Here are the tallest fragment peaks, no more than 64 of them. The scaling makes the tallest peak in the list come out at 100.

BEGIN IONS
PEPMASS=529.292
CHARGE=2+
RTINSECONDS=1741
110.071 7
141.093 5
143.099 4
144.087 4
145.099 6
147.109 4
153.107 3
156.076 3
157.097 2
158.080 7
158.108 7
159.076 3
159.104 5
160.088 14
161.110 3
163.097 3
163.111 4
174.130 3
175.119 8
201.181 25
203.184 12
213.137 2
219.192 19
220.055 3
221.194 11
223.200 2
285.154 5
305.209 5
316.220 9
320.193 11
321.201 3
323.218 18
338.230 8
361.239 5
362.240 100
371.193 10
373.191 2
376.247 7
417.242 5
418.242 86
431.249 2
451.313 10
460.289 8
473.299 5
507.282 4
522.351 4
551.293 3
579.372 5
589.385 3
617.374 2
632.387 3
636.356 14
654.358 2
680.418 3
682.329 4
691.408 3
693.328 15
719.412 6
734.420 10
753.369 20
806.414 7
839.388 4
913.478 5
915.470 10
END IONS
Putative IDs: no confident match
Measured neutral mass: 1056.569 Da

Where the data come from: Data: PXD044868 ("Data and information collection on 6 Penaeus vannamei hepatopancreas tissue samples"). The sample analysed here came from Penaeus vannamei. Shrimp (Penaeus vannamei) were injected with dsRNA against interferon regulatory factor (PvIRF) or control EGFP dsRNA, then infected with white spot syndrome virus 12 h later. Hepatopancreas was collected 12 h after infection, pooled into three subgroups per group, and profiled by iTRAQ quantitative proteomics. Recorded for this sample: material: hepatopancreas; treatment: white spot syndrome virus infection; time: 12 h post infection. Proteins were digested with trypsin. Measurements were performed with Q Exactive HF as the instrument.